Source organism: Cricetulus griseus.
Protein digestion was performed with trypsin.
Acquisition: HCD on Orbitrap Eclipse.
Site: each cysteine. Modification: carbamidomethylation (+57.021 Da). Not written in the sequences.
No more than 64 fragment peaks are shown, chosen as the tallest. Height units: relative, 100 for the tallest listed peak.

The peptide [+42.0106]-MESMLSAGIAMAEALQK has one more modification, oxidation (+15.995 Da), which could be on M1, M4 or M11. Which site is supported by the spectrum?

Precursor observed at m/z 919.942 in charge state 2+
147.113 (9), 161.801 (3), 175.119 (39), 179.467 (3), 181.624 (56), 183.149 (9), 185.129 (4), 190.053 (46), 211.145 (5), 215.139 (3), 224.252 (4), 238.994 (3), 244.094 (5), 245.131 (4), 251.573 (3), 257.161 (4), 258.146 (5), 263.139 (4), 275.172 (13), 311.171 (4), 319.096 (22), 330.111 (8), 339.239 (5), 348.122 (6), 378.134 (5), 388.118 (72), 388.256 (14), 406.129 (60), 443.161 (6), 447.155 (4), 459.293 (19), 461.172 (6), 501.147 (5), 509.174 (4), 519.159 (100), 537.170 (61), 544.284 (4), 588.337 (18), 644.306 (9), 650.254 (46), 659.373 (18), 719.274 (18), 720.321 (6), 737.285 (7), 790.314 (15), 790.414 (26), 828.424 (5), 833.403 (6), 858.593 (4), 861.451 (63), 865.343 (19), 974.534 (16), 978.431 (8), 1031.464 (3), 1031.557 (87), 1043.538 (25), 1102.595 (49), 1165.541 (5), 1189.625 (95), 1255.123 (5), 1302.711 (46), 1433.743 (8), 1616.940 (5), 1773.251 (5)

The observation of b1 at 190.053, b2 at 319.096 and b3 at 406.129 is consistent with M1 and inconsistent with M4. Compatible with y8 at 861.451, y10 at 1031.557 and y12 at 1189.625: M1. Not compatible: M11. Site: M1. Peptide: [+42.0106]-M[+15.9949]ESMLSAGIAMAEALQK.

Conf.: near certain
Interpreted peaks:
147.11 y1 +K
275.17 y2 +Q
388.26 y3 +L
459.29 y4 +A
588.34 y5 +E
659.37 y6 +A
790.41 y7 +M
861.45 y8 +A
974.53 y9 +I
1031.56 y10 +G
1102.60 y11 +A
1189.63 y12 +S
1302.71 y13 +L
1433.74 y14 +M
190.05 b1 +[+42.0106]-M[+15.9949]
319.10 b2 +E
406.13 b3 +S
537.17 b4 +M
650.25 b5 +L
737.29 b6 +S
865.34 b8 +AG
978.43 b9 +I
257.16 y2-H2O
258.15 y2-NH3
388.12 b3-H2O
519.16 b4-H2O
719.27 b6-H2O
790.31 b7-H2O
1031.46 b10-H2O
378.13 a3
509.17 a4
185.13 internal IA
245.13 internal ML
330.11 internal ESM-H2O
348.12 internal ESM